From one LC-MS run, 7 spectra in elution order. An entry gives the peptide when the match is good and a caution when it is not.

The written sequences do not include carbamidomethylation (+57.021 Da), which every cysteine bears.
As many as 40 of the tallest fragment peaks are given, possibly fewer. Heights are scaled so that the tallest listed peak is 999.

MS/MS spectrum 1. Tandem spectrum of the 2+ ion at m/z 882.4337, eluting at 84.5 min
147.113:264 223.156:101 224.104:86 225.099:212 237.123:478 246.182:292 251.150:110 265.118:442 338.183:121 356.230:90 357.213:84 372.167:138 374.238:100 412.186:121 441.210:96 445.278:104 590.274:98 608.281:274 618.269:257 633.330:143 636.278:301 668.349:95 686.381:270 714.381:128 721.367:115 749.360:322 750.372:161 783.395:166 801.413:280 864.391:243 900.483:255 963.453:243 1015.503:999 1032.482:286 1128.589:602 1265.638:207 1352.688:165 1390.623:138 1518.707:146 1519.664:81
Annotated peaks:
1015.503  y10+
1128.589  y11+
237.123  a2+
265.118  b2+
749.360  b6+
636.278  b5+
246.182  y2+
1032.482  b9-H2O+
801.413  y8+
608.281  a5+
147.113  y1+
618.269  b5-H2O+
900.483  y9+
963.453  b8+
864.391  b7+
225.099  SH internal
1265.638  y12+
783.395  y8-H2O+
1352.688  y13+
750.372  y14++
1518.707  b14+
633.330  y12++
372.167  FSH internal
1390.623  b13+
714.381  y7+
338.183  SHI internal
412.186  b3+
721.367  a6+
251.150  HI internal
445.278  y4+
223.156  HI-CO internal
374.238  y3+
356.230  y3-H2O+
357.213  y3-NH3+
Leading candidate: TYFSHIDVSPGS[+27.9949]AQVK
Certainty: 0.75
Other candidates: TYFSHIDVS[+27.9949]PGSAQVK (0.10)
The doubt is over which residue is modified.

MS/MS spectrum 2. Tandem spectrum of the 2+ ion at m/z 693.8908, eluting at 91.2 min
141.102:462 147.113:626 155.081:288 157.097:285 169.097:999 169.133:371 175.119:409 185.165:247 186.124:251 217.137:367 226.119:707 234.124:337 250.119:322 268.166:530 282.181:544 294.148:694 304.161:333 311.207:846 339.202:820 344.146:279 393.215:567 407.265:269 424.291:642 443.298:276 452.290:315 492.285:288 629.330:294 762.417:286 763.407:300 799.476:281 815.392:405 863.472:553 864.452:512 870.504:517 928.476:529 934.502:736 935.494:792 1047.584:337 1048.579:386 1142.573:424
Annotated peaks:
311.207  a4+
339.202  b4+
934.502  y9+
226.119  GPA internal
294.148  y2+
424.291  a5+
147.113  y1+
393.215  y3+
863.472  y8+
282.181  PAL internal
268.166  b3+
870.504  y9-CH4SO+
1048.579  y10+ isotope
1047.584  y10+
452.290  b5+
492.285  y4+
762.417  y7+
Leading candidate: LGPALATGNVVVM[+15.9949]K via the M+1 peak
Certainty: 0.60
Other candidates: LGPALATGN[+0.9840]VVVM[+15.9949]K (0.25)
A deamidated peptide is hard to tell from a heavier isotope of the unmodified one.

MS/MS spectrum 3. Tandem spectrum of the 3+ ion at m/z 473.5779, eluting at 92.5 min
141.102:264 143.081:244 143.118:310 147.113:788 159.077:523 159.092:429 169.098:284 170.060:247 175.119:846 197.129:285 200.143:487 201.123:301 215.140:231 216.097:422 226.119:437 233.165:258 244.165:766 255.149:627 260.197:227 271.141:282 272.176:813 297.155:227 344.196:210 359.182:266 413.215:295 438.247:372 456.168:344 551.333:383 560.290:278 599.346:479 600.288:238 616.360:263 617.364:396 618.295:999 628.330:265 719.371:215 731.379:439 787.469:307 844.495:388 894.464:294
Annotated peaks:
618.295  y5+
175.119  y1+
731.379  y6+
159.092  imm W
413.215  b5+
271.141  b3+
560.290  b6+
359.182  y2-H2O+
143.081  b2+
600.288  y5-H2O+
Leading candidate: AAQAAFQLGSPW[+15.9949]R
Certainty: 0.55
Other candidates: AAQAAFQLGSP[+15.9949]WR (0.15)
The doubt is over which residue is modified.

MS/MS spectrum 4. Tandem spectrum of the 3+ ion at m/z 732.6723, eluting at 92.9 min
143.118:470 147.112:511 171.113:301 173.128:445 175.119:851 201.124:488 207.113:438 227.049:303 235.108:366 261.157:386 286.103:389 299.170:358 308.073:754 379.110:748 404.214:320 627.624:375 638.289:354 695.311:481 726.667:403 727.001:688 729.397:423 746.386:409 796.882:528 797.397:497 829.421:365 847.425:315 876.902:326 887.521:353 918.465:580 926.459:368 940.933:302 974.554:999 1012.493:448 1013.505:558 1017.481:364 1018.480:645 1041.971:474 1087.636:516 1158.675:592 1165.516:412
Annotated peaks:
175.119  y1+
727.001  p-NH3+++
796.882  y15++
201.124  b2+
1041.971  y19++
173.128  a2+
729.397  y7+
726.667  p-H2O+++
627.624  y17+++
299.170  NAL internal
876.902  y16++
940.933  y17++
Leading candidate: ISDQCPSSLAIQENANALAR with a calcium ion in place of two protons (+37.947 Da) (unlocalised)
Certainty: 0.40

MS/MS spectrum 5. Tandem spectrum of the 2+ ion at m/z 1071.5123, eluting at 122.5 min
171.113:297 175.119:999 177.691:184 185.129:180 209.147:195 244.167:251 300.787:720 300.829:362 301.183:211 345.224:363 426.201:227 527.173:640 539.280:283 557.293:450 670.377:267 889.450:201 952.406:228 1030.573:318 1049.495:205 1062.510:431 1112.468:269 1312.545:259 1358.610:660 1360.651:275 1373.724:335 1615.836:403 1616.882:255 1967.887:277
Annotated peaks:
175.119  y1+
527.173  b6+
1062.510  p-H2O++
1615.836  y15+
345.224  y3+
1373.724  y13+
171.113  AV internal
1967.887  b20+
1112.468  b11+
1312.545  b13+
185.129  LA internal
Leading candidate: GSASSDLELTEAELATAEAVR with a sodium ion in place of a proton (+21.982 Da); the site is not settled
Certainty: 0.40

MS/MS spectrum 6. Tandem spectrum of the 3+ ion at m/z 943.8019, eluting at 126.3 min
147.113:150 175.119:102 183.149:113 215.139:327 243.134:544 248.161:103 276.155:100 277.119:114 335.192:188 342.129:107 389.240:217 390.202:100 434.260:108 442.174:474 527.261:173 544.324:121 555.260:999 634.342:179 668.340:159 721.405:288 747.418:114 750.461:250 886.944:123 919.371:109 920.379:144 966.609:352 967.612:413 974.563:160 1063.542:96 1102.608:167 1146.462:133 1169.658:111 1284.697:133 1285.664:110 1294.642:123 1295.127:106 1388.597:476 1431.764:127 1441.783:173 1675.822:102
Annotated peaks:
243.134  b2+
1388.597  b12+
215.139  a2+
721.405  y13++
335.192  y3+
634.342  y6+
1102.608  y10+
147.113  y1+
747.418  y7+
434.260  y4+
248.161  y2+
390.202  b3+
1063.542  y19++
Leading candidate: IEFEGQSVDFVDPNKQNLIAEVSTK with a sodium ion in place of a proton (+21.982 Da); the site is not settled
Certainty: 0.90

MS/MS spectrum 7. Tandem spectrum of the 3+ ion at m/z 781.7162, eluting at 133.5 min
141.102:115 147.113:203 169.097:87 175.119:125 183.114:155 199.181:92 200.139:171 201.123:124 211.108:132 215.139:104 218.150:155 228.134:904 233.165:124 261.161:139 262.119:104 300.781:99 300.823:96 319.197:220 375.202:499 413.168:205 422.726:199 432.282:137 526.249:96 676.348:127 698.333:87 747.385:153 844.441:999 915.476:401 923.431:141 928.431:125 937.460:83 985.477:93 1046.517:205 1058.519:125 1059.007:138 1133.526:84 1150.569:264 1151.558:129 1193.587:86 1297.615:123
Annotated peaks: no assignments
Leading candidate: unidentified

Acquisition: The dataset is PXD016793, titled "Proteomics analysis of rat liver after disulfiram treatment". The sample analysed here came from Rattus norvegicus. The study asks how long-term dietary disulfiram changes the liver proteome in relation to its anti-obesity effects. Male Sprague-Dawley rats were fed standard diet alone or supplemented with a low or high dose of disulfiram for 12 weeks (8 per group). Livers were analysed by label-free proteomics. Sample details: strain: Sprague-Dawley; material: liver; treatment: disulfiram; dose: 100 mg/kg body weight; medium: standard diet; time: 12 weeks. The protease used was trypsin. Instrument: Q Exactive (fragmentation by HCD).